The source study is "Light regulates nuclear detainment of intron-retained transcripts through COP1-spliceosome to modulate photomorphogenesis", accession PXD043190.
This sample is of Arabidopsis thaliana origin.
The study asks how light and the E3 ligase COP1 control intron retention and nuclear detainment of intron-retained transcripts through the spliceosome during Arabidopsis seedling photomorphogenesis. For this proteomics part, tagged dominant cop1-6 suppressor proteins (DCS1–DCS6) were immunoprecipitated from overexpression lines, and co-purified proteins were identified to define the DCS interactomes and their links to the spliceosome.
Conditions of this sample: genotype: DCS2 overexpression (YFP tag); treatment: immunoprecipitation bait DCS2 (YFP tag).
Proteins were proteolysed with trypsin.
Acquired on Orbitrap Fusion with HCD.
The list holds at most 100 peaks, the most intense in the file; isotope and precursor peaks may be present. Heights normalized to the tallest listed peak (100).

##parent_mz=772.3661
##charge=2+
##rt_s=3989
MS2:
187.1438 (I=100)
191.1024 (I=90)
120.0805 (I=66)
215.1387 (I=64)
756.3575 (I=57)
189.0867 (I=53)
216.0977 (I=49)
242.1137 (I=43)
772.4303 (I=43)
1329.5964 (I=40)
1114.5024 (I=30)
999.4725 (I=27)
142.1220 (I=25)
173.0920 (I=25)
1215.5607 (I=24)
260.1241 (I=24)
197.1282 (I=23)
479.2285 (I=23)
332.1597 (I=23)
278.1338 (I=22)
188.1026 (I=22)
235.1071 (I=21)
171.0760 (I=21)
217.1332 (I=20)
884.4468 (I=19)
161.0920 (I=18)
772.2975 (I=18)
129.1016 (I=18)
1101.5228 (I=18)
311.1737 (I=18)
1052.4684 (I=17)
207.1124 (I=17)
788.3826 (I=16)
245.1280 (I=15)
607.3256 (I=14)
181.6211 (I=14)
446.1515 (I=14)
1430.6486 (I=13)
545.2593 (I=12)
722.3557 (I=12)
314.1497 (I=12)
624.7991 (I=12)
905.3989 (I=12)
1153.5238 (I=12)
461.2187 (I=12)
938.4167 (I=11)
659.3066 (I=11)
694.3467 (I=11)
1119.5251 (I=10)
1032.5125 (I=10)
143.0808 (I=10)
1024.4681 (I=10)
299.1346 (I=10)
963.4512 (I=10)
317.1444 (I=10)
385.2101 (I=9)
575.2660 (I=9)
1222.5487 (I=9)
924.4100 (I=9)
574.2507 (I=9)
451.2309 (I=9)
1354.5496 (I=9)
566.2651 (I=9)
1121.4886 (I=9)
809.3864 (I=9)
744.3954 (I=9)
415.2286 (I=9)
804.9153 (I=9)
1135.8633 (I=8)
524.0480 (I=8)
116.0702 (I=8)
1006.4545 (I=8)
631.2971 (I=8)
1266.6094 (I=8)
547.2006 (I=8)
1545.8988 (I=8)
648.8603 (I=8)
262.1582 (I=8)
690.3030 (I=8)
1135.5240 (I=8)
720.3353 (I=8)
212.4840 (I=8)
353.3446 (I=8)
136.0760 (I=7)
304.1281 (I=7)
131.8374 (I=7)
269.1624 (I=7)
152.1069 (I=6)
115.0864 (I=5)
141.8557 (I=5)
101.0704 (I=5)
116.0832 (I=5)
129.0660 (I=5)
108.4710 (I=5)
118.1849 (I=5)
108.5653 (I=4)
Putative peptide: ITNTDDKPFSFSTA
Match confidence: very high, 99%
Molecular formula: C68H102N16O25
Theoretical neutral mass: 1542.7202 Da
Error: -1.7 ppm
Cleavages seen: 12 of 13
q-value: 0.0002
Specificity: one end was not made by the enzyme
Stretches of unproven order: T13-A14
Explained peaks:
191.1024 y2
278.1338 y3
659.3066 y6
756.3575 y7
884.4468 y8
999.4725 y9
1114.5024 y10
1215.5607 y11
1329.5964 y12
1430.6486 y13
215.1387 b2
545.2593 b5
788.3826 b7
1032.5125 b9
1119.5251 b10
1266.6094 b11
173.0920 y2-18
260.1241 y3-18
197.1282 b2-18
311.1737 b3-18
1101.5228 b10-18
624.7991 b11-18^2
187.1438 a2
161.0920 internal ST-28
171.0760 internal ST-18
188.1026 internal TN-28
189.0867 internal ST
207.1124 internal FS-28
216.0977 internal TN
217.1332 internal PF-28
235.1071 internal FS
245.1280 internal PF
299.1346 internal TNT-18
314.1497 internal PFS-18
317.1444 internal TNT
332.1597 internal PFS
446.1515 internal NTDD
479.2285 internal PFSF
566.2651 internal PFSFS
120.0805 imm(F)